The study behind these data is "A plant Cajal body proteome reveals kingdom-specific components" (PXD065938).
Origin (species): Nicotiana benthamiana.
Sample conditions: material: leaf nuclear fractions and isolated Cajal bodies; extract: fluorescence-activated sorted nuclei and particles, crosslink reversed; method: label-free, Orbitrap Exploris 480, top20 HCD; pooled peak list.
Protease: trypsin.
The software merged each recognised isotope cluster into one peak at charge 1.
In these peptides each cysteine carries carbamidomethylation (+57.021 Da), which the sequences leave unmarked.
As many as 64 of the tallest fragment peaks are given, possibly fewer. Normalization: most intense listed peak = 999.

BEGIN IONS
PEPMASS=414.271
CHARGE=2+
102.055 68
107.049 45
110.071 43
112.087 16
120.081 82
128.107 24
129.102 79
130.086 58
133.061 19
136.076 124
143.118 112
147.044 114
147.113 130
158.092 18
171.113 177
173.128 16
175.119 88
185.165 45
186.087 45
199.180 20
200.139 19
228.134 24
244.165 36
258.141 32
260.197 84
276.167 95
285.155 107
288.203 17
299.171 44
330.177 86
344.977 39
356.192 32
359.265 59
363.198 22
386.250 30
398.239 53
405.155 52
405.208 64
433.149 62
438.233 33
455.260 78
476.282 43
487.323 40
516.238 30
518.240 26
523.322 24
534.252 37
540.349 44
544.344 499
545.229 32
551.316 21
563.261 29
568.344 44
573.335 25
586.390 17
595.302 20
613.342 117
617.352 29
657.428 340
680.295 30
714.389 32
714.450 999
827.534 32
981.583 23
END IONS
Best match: LGIGQVIK
Confidence: 99%
Other possibilities: none in contention
Mods: none; Formula: C38H70N10O10; Bond coverage: 7 of 7; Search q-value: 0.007; Measured neutral mass: 826.527 Da; Stretches of unproven order: none
What each peak is:
129.102: y1-H2O
130.086: y1-NH3
143.118: a2
147.113: y1
158.092: int(GQ-CO)
171.113: b2
186.087: int(GQ)
200.139: int(QV-CO)
228.134: int(QV)
244.165: y4++
260.197: y2
285.155: int(GQV)
299.171: int(IGQ)
356.192: int(GIGQ)
359.265: y3
398.239: int(IGQV)
487.323: y4
540.349: a6
544.344: y5
551.316: b6-NH3
568.344: b6
657.428: y6
714.450: y7
827.534: precursor